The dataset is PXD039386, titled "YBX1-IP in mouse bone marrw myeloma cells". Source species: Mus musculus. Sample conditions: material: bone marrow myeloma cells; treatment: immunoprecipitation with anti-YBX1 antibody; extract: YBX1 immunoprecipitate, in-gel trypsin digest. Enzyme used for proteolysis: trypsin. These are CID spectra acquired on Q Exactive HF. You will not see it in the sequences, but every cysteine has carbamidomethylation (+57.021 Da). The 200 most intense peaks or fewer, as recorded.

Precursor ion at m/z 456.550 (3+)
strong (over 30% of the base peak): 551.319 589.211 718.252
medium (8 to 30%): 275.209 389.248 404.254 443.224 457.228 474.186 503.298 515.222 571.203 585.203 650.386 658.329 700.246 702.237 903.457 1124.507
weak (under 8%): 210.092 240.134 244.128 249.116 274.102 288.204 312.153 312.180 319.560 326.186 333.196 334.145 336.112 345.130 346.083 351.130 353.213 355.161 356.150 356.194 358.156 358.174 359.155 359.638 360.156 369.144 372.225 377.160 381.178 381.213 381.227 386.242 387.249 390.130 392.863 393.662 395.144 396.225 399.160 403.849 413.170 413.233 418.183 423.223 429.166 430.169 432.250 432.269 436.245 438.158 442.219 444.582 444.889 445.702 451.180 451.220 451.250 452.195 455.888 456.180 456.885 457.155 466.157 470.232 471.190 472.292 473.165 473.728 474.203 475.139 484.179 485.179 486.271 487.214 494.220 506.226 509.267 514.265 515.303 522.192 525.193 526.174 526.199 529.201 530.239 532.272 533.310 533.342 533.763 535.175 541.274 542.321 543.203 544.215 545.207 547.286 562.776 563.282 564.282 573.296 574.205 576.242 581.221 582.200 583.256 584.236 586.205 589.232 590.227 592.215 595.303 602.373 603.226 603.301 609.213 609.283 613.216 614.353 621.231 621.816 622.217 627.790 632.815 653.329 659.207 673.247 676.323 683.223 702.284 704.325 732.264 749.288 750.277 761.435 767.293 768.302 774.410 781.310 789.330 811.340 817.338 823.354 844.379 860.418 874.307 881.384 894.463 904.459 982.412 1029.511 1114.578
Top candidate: DKDDDEVFEKK
Confidence: 99%
Other contenders: n/a
Formula: C58H90N14O24 | Calculated mass: 1366.6252 Da | Matched intensity: 33% | Bond coverage: 8 of 10 | Source protein: Eukaryotic translation initiation factor 4 gamma 1 (Eif4g1, Q6NZJ6) | Measured neutral mass: 1366.628 Da | Residues whose order the peaks leave open: D1-K2
Explained peaks: 551.319 -> y4 | 589.211 -> b5 | 718.252 -> b6 | 650.386 -> y5 | 275.209 -> y2 | 474.186 -> b4 | 404.254 -> y3 | 571.203 -> b5-H2O | 700.246 -> b6-H2O | 1124.507 -> y9 | 386.242 -> y3-H2O | 359.155 -> b3 | 381.213 -> y6-H2O 2+ | 533.310 -> y4-H2O | 244.128 -> b2 | 360.156 -> b3 iso1 | 387.249 -> y3-H2O iso1 | 894.463 -> y7